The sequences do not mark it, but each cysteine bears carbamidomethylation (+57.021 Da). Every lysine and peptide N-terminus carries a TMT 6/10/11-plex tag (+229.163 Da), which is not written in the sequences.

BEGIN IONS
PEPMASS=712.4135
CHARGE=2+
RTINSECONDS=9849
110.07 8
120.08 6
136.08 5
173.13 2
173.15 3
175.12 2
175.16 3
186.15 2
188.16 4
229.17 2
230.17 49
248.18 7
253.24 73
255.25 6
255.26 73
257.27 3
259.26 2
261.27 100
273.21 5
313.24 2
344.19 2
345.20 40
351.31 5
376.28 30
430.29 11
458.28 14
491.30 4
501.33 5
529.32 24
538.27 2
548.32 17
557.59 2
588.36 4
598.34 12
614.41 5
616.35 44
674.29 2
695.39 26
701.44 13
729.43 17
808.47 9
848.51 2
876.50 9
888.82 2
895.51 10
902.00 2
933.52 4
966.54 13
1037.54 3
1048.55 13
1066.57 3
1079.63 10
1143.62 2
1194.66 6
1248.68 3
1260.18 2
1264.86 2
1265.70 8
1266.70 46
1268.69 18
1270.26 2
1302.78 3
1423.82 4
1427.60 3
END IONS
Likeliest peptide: DLASIFGDK
Chance of being right: 0.99
PTMs: only the fixed ones; Protein: mitogen-activated protein kinase kinase (MGAL_10B007939, A0A8B6CWY2); Location: 289-297; Protein's organism: Mytilus galloprovincialis; Observed mass: 1422.812 Da; Stretches of unproven order: none
Peak assignments: 376.28: y1 +K | 491.30: y2 +D | 548.32: y3 +G | 695.39: y4 +F | 808.47: y5 +I | 895.51: y6 +S | 966.54: y7 +A | 1079.63: y8 +L | 345.20: b1 +D | 458.28: b2 +L | 529.32: b3 +A | 616.35: b4 +S | 729.43: b5 +I | 876.50: b6 +F | 933.52: b7 +G | 1048.55: b8 +D | 598.34: b4-H2O | 430.29: a2 | 501.33: a3 | 588.36: a4 | 701.44: a5 | 848.51: a6 | 1423.82: p | 120.08: imm. F | 230.17: intact tag

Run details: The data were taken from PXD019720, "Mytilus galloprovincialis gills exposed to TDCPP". Species sampled: Mytilus galloprovincialis. Sample details: run type: fraction series; material: gills; mixed conditions: control, solvent control (acetone) and TDCPP 10 µg/L at 7 and 28 days; extract: high pH reversed-phase peptide fraction; fraction: fraction 6. Proteolysis was carried out with trypsin. The mass spectrometer used for acquisition was LTQ Orbitrap Elite.